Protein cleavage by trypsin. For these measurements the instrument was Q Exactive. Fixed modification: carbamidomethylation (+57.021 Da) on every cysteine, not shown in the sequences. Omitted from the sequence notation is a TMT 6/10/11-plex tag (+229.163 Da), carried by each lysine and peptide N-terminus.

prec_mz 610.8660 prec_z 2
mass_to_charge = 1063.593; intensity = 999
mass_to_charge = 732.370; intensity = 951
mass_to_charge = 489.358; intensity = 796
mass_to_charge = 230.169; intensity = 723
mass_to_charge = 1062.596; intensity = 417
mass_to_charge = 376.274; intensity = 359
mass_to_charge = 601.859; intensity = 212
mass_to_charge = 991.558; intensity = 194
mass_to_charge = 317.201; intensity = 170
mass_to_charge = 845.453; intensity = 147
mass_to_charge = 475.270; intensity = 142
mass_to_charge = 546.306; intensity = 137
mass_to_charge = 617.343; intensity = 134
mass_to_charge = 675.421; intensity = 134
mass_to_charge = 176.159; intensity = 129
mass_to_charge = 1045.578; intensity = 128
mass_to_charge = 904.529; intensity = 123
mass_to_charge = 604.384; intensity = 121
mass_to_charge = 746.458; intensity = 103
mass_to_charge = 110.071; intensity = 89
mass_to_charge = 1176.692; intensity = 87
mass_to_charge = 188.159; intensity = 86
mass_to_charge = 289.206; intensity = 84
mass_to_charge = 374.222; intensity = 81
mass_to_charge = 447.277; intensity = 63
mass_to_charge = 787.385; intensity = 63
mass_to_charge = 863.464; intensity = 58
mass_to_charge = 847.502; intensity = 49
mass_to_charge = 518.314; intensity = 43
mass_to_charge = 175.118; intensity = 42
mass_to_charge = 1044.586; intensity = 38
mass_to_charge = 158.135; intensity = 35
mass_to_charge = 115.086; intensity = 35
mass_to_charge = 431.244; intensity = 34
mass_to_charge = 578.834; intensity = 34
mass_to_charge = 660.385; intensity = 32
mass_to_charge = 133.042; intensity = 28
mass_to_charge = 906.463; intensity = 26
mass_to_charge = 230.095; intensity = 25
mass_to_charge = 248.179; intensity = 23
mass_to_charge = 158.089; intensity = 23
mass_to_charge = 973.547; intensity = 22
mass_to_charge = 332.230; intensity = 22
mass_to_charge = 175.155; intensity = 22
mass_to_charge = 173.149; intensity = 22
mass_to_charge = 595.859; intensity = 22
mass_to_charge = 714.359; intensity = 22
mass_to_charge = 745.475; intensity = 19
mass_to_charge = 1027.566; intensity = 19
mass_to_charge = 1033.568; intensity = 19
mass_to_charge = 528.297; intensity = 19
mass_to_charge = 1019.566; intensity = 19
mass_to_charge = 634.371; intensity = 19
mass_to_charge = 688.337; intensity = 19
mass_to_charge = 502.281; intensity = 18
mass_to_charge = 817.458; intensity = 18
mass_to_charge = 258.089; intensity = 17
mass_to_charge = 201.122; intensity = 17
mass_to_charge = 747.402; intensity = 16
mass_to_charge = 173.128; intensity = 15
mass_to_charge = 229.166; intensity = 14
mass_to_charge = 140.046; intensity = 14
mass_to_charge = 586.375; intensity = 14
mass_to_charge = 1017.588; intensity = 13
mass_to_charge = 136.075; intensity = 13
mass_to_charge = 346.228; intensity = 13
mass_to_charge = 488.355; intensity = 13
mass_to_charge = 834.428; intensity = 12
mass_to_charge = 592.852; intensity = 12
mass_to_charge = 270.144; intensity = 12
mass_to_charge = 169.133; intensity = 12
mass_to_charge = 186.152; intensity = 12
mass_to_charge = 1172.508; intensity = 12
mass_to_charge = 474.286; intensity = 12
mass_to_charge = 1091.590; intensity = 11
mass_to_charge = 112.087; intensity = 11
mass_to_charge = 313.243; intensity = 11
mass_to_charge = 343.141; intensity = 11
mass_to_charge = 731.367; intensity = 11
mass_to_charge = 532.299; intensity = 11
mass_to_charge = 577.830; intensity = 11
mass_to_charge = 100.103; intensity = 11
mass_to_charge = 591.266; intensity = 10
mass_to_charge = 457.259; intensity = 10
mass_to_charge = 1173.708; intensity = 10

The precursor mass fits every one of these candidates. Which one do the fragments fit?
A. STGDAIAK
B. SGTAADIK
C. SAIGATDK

SGTAADIK, listed as B. Per candidate, the matched b and y ions number 6 for A, 14 for B and 4 for C.

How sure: 0.99
Ion assignments:
* 230.169 = tag ion
* 289.206 = a1
* 317.201 = b1
* 346.228 = a2
* 374.222 = b2
* 376.274 = y1
* 447.277 = a3
* 457.259 = b3-H2O
* 475.270 = b3
* 489.358 = y2
* 518.314 = a4
* 528.297 = b4-H2O
* 546.306 = b4
* 586.375 = y3-H2O
* 601.859 = precursor-H2O 2+
* 604.384 = y3
* 617.343 = b5
* 675.421 = y4
* 714.359 = b6-H2O
* 732.370 = b6
* 746.458 = y5
* 817.458 = a7
* 845.453 = b7
* 847.502 = y6
* 904.529 = y7